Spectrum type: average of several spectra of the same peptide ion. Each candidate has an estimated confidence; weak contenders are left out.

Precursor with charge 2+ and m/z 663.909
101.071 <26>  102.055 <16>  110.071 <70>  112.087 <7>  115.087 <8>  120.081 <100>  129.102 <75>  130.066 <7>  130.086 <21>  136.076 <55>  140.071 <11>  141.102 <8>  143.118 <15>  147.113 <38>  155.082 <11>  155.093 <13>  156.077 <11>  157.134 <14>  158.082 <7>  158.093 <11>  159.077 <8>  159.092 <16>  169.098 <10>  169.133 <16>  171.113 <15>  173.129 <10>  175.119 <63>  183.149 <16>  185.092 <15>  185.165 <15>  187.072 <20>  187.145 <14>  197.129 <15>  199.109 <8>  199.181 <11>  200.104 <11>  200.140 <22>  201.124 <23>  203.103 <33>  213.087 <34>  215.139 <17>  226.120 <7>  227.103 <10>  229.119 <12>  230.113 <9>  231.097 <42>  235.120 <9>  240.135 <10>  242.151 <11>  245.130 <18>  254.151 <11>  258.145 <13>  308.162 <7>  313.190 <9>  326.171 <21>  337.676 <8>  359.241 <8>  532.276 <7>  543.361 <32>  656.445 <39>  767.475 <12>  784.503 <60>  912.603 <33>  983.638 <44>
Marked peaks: y(1) +R 175.119; y(3) +AL 359.241; y(5) +AL 543.361; y(6) +I 656.445; y(7) +Q 784.503; y(8) +K 912.603; y(9) +A 983.638; b(2) +ET 231.097; y(1)-NH3 158.093; y(7)-NH3 767.475; b(2)-H2O 213.087; b(3)-H2O 326.171; a(1) 102.055; a(2) 203.103; internal-QIA 313.190; Imm-Q 101.071; Imm-R-NH3 112.087
Interpretation: ETIAKQIALALR
How sure: very high
Molecular formula: C59H107N17O17
Calculated mass: 1325.8031 Da
Share of listed intensity explained: 36%
Source protein: 5-methyltetrahydropteroyltriglutamate--homocysteine methyltransferase (metE, P25665)
Position in protein: 571-582
Protein's organism: Escherichia coli
Order not shown by the fragments: E1-T2, A8-L9, A10-L11

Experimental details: Derived from Escherichia coli. Note that fragmentation was by HCD.